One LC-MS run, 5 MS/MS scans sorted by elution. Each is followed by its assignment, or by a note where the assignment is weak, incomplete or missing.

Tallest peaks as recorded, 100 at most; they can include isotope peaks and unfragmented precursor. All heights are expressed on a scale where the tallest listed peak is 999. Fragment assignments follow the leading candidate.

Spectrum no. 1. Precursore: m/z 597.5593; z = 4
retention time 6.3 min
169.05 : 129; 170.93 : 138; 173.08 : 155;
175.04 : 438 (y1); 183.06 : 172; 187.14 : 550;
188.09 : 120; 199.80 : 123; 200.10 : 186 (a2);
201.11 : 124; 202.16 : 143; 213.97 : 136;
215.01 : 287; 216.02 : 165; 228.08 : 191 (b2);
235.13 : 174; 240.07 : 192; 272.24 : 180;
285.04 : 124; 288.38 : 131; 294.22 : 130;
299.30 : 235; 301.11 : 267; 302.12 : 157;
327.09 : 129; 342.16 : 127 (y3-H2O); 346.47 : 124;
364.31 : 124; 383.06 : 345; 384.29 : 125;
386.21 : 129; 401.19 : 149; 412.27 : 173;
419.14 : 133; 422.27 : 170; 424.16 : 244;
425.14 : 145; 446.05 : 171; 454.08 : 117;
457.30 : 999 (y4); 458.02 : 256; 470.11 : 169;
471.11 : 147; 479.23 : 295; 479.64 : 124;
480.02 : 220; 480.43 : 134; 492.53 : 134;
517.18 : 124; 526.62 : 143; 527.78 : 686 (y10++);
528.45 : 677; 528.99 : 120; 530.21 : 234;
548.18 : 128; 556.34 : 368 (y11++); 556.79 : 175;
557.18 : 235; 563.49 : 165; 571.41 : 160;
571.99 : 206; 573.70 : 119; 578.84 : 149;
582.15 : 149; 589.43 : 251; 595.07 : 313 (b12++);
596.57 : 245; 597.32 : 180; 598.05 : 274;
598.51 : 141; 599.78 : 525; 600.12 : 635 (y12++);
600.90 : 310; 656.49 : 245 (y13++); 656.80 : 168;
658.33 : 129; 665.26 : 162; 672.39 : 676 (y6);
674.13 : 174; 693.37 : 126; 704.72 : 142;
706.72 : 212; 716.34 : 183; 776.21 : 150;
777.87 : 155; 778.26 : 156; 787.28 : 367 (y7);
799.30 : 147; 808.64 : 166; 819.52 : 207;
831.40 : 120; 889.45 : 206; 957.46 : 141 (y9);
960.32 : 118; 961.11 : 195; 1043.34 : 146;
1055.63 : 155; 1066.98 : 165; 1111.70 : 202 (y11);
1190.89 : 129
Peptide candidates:
1. VKEGN(+0.98)GTSNSTLSGPGLDSKPGKR - likely, 80%
2. VKEGNGTSN(+0.98)STLSGPGLDSKPGKR - unlikely, 15%

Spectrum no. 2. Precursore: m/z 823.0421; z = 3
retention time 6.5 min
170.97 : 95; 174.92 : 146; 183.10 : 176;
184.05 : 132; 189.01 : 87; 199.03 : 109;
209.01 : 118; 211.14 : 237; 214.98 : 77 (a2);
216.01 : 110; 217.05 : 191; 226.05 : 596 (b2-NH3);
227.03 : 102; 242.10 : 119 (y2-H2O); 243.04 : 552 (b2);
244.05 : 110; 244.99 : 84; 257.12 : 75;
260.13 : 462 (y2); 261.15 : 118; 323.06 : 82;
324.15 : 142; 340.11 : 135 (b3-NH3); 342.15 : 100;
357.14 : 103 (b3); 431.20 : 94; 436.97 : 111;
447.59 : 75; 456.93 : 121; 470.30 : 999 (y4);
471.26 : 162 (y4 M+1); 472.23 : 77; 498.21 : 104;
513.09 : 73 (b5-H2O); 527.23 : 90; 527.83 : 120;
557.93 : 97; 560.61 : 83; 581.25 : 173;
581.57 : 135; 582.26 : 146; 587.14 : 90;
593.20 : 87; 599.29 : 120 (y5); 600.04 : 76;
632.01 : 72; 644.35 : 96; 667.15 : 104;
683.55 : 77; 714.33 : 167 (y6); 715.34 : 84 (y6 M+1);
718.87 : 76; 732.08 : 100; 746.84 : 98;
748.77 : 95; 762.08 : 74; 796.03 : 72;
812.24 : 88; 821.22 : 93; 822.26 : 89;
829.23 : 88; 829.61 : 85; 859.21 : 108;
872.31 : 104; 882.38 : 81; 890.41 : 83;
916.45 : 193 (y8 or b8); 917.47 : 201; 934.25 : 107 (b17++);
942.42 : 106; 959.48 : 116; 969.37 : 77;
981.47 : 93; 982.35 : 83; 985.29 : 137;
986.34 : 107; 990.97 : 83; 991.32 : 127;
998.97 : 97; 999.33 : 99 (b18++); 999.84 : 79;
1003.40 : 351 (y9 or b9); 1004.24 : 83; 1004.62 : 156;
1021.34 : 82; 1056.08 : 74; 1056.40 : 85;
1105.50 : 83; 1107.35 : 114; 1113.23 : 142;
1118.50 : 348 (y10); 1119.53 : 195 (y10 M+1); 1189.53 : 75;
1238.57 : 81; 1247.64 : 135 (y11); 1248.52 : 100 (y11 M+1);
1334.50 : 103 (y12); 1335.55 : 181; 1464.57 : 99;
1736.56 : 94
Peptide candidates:
1. NQNSSKKESESEDSSDDEPLIK isolated at M+1 - confident, 98%
Molecular formula: C98H160N28O46 | Order not shown by the fragments: N1-Q2, S4-E10, D13-D16, P19-L20, I21-K22

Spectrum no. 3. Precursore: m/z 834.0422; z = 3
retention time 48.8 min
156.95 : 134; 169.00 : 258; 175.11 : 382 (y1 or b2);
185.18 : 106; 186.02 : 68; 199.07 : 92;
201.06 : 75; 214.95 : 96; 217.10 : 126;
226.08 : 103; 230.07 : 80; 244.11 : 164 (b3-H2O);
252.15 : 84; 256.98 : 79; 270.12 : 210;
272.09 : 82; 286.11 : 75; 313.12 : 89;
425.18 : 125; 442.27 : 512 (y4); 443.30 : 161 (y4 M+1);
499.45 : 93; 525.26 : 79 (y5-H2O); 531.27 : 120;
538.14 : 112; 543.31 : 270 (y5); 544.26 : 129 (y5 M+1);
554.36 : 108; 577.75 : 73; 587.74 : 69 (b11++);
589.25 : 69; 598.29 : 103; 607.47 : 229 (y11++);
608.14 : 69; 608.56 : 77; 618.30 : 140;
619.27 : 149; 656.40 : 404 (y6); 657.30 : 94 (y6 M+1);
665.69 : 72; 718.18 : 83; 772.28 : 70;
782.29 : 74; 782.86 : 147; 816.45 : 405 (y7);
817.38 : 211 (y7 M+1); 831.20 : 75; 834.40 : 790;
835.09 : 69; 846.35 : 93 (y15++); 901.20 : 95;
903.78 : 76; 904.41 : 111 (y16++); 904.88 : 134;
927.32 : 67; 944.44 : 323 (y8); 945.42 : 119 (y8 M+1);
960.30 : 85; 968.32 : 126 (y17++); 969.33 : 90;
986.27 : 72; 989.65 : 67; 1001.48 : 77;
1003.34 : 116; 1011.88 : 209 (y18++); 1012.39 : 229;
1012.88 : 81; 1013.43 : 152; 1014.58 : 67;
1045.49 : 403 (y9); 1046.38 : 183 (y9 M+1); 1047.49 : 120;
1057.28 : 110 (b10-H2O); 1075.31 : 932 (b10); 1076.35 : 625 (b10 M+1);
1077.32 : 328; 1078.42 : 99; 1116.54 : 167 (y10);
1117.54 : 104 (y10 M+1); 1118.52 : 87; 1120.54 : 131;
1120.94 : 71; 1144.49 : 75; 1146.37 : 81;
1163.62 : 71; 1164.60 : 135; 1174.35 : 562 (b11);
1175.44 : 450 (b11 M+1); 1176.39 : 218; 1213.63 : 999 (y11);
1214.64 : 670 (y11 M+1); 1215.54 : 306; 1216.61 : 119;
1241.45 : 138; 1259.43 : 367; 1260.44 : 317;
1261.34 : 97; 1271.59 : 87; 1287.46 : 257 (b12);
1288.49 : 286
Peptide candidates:
1. SSSSESEDEDVIPATQC(+57.02)LTPGIR, carrying a sodium ion in place of a proton (+21.982 Da) at an undetermined site - probable, 90%

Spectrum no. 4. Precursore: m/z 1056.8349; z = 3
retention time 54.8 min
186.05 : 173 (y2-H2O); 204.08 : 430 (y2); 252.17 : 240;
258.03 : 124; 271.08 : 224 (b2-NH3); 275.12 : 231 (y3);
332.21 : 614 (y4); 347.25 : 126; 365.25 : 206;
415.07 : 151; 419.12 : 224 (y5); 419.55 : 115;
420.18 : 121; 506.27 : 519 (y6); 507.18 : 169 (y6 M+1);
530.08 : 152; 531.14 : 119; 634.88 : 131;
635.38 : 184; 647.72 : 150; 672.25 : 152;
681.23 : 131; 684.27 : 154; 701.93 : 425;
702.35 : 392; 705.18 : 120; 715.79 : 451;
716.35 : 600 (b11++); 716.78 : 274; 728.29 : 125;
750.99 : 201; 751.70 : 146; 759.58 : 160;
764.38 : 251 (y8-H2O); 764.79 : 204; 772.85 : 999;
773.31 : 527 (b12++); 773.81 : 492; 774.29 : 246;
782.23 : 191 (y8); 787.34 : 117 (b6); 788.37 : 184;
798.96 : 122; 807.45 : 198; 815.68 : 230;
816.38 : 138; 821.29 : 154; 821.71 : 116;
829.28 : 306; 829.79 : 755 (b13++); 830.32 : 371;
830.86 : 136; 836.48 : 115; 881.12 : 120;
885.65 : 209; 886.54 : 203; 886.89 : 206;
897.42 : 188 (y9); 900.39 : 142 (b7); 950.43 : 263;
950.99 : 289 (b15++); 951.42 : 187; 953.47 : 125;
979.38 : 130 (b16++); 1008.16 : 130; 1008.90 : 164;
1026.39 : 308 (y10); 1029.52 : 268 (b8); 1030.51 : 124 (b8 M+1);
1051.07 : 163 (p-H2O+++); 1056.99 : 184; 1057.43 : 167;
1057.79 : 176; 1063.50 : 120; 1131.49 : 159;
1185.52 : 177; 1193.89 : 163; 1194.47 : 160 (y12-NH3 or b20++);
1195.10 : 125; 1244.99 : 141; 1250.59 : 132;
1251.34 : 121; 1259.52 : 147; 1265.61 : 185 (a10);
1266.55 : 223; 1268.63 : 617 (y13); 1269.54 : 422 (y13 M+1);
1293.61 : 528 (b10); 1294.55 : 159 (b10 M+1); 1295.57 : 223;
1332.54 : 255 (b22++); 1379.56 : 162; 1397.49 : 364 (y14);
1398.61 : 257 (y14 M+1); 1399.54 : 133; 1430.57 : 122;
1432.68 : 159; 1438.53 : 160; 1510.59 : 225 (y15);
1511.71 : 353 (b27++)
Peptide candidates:
1. MRLEKEIETYHN(+0.98)LLEGGQEDFESSGAGK - likely, 65%
2. MRLEKEIETYHNLLEGGQEDFESSGAGK isolated at M+1 - unlikely, 25%

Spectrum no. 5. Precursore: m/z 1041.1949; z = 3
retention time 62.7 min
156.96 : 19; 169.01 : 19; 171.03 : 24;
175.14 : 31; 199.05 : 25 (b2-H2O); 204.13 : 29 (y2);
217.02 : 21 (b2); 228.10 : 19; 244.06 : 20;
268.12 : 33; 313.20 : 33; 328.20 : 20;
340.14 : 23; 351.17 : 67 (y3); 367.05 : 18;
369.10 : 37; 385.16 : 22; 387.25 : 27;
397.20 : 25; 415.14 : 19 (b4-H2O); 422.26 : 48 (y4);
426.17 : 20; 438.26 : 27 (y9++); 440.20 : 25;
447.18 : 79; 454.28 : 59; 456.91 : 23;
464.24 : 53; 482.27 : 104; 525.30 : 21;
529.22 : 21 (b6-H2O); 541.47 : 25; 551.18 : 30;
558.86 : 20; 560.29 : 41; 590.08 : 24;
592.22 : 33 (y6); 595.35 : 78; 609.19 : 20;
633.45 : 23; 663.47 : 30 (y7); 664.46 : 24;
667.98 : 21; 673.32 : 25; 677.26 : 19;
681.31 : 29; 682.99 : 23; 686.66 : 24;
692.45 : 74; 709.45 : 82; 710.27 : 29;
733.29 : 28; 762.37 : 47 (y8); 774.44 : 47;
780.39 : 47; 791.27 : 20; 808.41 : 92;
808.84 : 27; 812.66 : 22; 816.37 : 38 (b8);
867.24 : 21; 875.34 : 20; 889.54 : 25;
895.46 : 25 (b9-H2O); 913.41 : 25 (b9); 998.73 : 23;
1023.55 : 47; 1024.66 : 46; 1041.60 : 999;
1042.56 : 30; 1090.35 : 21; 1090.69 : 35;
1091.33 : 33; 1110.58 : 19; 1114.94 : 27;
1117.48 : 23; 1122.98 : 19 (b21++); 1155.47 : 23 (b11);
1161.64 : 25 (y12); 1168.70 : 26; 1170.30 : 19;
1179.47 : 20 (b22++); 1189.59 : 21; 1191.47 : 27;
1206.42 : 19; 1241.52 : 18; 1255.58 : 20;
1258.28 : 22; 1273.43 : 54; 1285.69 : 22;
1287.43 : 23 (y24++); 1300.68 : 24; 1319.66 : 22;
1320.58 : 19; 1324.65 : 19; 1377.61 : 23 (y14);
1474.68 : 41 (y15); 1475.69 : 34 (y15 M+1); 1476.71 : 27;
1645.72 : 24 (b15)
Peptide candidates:
1. ESESGGLRPNKQTFNPTDTNALVAAVAFGK isolated at M+2 - probable, 90%
2. ESESGGLRPNKQTFN(+0.98)PTDTNALVAAVAFGK isolated at M+1 - unlikely, 10%
Molecular formula: C135H215N39O46 | Order not shown by the fragments: E1-S2, E3-G6, L7-R8, N10-K11, Q12-N15, T17-D18, T19-A21, A25-V26, G29-K30

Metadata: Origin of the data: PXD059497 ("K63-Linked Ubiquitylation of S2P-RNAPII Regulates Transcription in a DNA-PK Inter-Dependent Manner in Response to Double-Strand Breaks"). Species sampled: Homo sapiens. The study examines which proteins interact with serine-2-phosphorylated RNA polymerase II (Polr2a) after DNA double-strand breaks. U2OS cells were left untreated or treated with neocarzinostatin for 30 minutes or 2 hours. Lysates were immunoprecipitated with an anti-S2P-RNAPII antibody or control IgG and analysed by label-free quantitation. Cell lysis, immunoprecipitation with anti-S2P-RNAPII or IgG, on-bead digestion; EvoSep ONE LC coupled to Orbitrap Fusion Lumos with FAIMS Pro, label-free quantitation. Sample details: strain: U2OS; material: cell lysate immunoprecipitate; treatment: untreated control; antibody: control IgG; extract: immunoprecipitation, on-bead digestion. Peptides were produced with trypsin as the protease. Instrument and fragmentation method: Orbitrap Fusion Lumos, HCD. Fragments were measured at unit resolution, so match them within 0.5 m/z.